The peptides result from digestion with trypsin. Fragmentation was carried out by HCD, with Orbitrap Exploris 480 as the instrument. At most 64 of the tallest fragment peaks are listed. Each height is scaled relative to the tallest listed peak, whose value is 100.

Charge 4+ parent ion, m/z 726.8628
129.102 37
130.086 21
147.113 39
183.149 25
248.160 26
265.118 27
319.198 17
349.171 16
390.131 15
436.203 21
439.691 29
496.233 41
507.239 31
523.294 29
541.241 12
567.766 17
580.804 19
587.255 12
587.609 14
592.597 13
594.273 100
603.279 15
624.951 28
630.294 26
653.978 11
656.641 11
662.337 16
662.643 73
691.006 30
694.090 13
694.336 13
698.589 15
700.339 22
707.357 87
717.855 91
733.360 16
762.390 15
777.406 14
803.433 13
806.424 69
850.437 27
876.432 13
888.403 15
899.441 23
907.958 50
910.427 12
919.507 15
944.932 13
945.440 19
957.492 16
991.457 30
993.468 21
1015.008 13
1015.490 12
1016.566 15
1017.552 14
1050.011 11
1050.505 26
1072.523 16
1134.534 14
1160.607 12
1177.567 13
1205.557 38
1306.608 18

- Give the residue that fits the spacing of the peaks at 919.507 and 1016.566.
  Peak-to-peak difference 97.059; matches proline (P), residue mass 97.053.

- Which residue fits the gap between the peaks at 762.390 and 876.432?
  The step is 114.042; asparagine (N) has residue mass 114.043 and matches it.

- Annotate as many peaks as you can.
  m/z 147.113: y1+ +K
m/z 349.171: y3+ +SD
m/z 436.203: y4+ +S
m/z 507.239: y5+ +A
m/z 594.273: y6+ +S
m/z 707.357: y7+ +L
m/z 806.424: y8+ +V
m/z 919.507: y9+ +I
m/z 1016.566: y10+ +P
m/z 850.437: y15++
m/z 907.958: y16++ +D
m/z 957.492: y17++ +V
m/z 1015.008: y18++ +D
m/z 698.589: y26++++
m/z 762.390: b8+
m/z 876.432: b9+ +N
m/z 991.457: b10+ +D
m/z 496.233: b10++
m/z 1205.557: b12+ +VD
m/z 603.279: b12++
m/z 944.932: b17++
m/z 630.294: b17+++
m/z 993.468: b18++ +P
m/z 662.643: b18+++
m/z 1050.011: b19++ +I
m/z 700.339: b19+++
m/z 733.360: b20+++ +V
m/z 129.102: y1-H2O+
m/z 130.086: y1-NH3+
m/z 899.441: y16-NH3++
m/z 1072.523: b11-H2O+
m/z 183.149: a2+
m/z 945.440: b17++ isotope
m/z 1050.505: b19++ isotope

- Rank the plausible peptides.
  - LPGHNGSVNDVDFHRNEPIVLSASSDK, 99%